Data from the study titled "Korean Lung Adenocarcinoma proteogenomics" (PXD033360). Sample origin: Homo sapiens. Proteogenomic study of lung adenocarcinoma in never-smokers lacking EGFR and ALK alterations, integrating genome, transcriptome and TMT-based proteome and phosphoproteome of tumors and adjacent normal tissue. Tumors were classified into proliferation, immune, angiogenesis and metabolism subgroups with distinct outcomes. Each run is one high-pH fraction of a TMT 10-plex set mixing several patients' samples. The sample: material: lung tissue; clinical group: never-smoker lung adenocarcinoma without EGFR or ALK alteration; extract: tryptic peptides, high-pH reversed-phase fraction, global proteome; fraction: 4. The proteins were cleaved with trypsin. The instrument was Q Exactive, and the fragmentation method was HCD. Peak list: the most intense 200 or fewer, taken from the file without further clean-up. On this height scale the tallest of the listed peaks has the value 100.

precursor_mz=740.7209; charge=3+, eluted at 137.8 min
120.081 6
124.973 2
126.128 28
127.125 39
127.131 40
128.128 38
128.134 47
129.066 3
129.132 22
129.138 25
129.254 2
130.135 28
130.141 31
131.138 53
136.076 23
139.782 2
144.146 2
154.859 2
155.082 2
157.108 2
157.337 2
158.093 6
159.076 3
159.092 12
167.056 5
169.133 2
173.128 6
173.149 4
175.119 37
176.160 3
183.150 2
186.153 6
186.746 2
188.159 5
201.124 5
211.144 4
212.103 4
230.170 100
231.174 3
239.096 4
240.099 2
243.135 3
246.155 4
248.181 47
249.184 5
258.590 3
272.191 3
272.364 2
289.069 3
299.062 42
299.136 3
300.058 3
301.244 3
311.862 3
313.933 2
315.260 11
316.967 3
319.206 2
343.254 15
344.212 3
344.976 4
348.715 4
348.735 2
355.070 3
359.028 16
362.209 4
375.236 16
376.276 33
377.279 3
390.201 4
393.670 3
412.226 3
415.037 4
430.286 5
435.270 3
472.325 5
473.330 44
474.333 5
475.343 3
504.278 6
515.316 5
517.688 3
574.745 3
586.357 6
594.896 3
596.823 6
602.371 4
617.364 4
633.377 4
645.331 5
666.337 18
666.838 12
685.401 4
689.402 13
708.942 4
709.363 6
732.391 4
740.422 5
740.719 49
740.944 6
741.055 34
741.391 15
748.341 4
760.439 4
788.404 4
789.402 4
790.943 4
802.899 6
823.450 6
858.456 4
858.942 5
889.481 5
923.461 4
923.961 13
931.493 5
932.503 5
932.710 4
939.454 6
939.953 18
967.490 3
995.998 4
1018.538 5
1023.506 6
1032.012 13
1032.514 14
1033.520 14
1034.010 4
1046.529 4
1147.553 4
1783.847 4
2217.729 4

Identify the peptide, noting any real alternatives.
(tmt)-ISATSAEERDQWIESIR
Assignment confidence: 99%
Alternative assignments: none found

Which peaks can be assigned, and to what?
126.128 = tag reporter, 127.125 = tag reporter, 127.131 = tag reporter, 128.128 = tag reporter, 128.134 = tag reporter, 129.132 = tag reporter, 129.138 = tag reporter, 130.135 = tag reporter, 130.141 = tag reporter, 131.138 = tag reporter, 157.108 = y1-H2O, 158.093 = y1-NH3, 159.092 = Imm-W, 175.119 = y1, 230.170 = cleaved tag, 231.174 = cleaved tag isotope, 315.260 = a1, 343.254 = b1, 375.236 = y3, 430.286 = b2, 473.330 = a3, 474.333 = a3 isotope, 504.278 = y4, 602.371 = b4, 617.364 = y5, 645.331 = b10 2+, 666.337 = y10 2+, 666.838 = y10 2+ isotope, 689.402 = b5, 709.363 = b11 2+, 740.719 = prec 3+, 741.055 = prec 3+ isotope, 741.391 = prec 3+ 2nd isotope, 760.439 = b6, 858.942 = b13 2+, 889.481 = b7, 923.461 = b14 2+, 931.493 = y7, 932.503 = y7 isotope, 939.454 = y16 2+, 1018.538 = b8, 1046.529 = y8

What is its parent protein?
Cytohesin-4 (CYTH4, Q9UIA0), residues 355 to 371.

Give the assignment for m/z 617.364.
Peak m/z 617.364 -> y5: the last 5 residues (IESIR), charge 1+.

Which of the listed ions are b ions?
b1, b2, b4, b5, b6, b7, b8, b10, b11, b13 and b14.